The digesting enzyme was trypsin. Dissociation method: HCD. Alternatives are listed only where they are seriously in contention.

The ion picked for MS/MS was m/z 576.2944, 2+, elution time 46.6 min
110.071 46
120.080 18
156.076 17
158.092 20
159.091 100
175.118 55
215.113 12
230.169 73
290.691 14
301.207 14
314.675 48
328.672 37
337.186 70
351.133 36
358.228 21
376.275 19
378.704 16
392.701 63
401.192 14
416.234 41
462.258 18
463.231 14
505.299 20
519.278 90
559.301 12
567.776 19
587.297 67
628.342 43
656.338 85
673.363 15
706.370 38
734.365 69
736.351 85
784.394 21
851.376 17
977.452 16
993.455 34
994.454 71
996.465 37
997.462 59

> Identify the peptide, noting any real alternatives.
{"[+229.1629]-ADGNFWGR": "99%"}

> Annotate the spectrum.
120.080 imm(F)
158.092 y(1)-NH3
159.091 imm(W)
175.118 y(1)
215.113 y(2)-NH3
230.169 cleaved tag
301.207 b(1)
401.192 y(3)-NH3
416.234 b(2)
559.301 a(4)
567.776 prec-NH3(2+)
587.297 b(4)
706.370 a(5)
734.365 b(5)
736.351 y(6)
851.376 y(7)

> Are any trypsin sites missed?
None were missed.

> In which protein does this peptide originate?
Ornithine aminotransferase, mitochondrial (Oat, P29758, Mus musculus), residues 173 to 180.

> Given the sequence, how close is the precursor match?
Error +1.7 ppm vs. calculated m/z 576.2934.

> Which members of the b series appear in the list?
b1, b2, b4 and b5.